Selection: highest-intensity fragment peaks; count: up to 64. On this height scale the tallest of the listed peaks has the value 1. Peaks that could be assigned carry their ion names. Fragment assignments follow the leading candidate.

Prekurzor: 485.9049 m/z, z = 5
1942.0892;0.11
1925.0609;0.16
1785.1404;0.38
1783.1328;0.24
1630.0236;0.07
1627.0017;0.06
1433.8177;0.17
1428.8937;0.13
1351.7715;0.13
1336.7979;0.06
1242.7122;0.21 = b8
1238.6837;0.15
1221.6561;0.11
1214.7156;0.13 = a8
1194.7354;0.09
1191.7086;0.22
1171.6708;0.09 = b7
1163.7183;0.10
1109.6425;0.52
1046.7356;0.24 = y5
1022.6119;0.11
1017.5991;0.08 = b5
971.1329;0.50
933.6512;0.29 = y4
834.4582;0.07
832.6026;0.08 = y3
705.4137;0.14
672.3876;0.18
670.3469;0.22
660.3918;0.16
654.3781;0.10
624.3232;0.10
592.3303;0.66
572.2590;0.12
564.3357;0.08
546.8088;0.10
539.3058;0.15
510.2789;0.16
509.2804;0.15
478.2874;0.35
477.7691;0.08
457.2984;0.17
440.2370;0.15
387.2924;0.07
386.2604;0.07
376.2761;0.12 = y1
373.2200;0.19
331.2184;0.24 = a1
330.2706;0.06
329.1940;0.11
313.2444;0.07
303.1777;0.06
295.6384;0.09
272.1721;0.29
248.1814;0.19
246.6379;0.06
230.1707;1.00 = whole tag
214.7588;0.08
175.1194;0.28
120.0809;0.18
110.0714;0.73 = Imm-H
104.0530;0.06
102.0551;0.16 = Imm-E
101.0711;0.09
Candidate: (tmt)-EDSVK(tmt)PGAHLTVK(tmt)K(tmt) (confident, 99%)
Modified residues: a TMT 6/10/11-plex tag on the N-terminus, a TMT 6/10/11-plex tag on K5, a TMT 6/10/11-plex tag on K13 and a TMT 6/10/11-plex tag on K14
Precursor mass error: +0.2 ppm
Bond coverage: 7 of 13
Protein's organism: Homo sapiens
Measured neutral mass: 2424.488 Da

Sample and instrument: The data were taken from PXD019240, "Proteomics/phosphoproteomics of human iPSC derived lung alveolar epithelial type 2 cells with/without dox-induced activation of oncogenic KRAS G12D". Derived from Homo sapiens. Protease used: trypsin. The mass spectrometer was Q Exactive HF-X. Where isotope peaks gave a fragment's charge, it was converted to its singly charged m/z.